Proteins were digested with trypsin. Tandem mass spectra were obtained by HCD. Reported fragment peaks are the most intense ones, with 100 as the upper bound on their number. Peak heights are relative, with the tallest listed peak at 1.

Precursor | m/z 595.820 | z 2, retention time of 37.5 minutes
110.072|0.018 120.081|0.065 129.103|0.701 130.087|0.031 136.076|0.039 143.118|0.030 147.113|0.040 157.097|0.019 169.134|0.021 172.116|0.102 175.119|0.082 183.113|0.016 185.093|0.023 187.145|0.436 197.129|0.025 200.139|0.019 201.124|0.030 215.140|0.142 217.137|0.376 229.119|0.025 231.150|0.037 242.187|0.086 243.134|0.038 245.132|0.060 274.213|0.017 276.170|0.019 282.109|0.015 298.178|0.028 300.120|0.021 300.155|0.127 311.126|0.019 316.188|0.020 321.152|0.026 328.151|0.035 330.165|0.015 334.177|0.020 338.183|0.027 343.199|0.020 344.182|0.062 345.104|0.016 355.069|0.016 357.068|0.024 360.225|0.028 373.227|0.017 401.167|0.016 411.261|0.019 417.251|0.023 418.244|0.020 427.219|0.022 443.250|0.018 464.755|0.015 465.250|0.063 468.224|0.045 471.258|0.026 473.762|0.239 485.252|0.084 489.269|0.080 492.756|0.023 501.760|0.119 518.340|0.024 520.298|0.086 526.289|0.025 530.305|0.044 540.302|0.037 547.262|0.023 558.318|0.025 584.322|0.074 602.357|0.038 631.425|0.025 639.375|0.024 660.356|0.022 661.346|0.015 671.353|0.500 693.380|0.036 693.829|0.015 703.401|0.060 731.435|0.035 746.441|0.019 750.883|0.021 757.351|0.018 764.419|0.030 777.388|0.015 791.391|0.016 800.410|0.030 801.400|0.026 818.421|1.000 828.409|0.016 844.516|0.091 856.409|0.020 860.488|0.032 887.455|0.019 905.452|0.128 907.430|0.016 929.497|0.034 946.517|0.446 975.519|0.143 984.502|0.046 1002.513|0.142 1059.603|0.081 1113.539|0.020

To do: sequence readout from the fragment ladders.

Precursor (2+) at m/z 595.820: neutral mass 1189.625 Da.

y ladder (C-terminus first), start = water + proton (19.018):
y1 175.119: +156.101 = R
y2 338.183: +163.064 = Y
y3 485.252: +147.069 = F
y4 584.322: +99.070 = V
y5 671.353: +87.031 = S
y6 818.421: +147.068 = F
y7 946.517: +128.096 = K
y8 1059.603: +113.086 = L/I
The whole peptide (MH+) lies 131.03 above the last y ion, matching M

We read the b series from the N-terminus, starting from a proton (1.007):
b2 245.132: +244.125 = a mass that would fit F + P, or L/I + M
b3 373.227: +128.095 = K
b4 520.298: +147.071 = F

This spectrum was matched to MLKFSVFYR, which has a computed mass of 1189.632 Da. Caveat: nothing in these steps tells L from I.

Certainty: confident
Fragment assignments: 175.119 (y1) | 338.183 (y2) | 485.252 (y3) | 584.322 (y4) | 671.353 (y5) | 818.421 (y6) | 946.517 (y7) | 473.762 (y7 2+) | 1059.603 (y8) | 530.305 (y8 2+) | 245.132 (b2) | 373.227 (b3) | 520.298 (b4) | 468.224 (y3-NH3) | 800.410 (y6-H2O) | 801.400 (y6-NH3) | 929.497 (y7-NH3) | 464.755 (y7-H2O 2+) | 465.250 (y7-NH3 2+) | 217.137 (a2) | 242.187 (internal LK) | 276.170 (internal KF) | 334.177 (internal FSV) | 120.081 (immonium F) | 136.076 (immonium Y)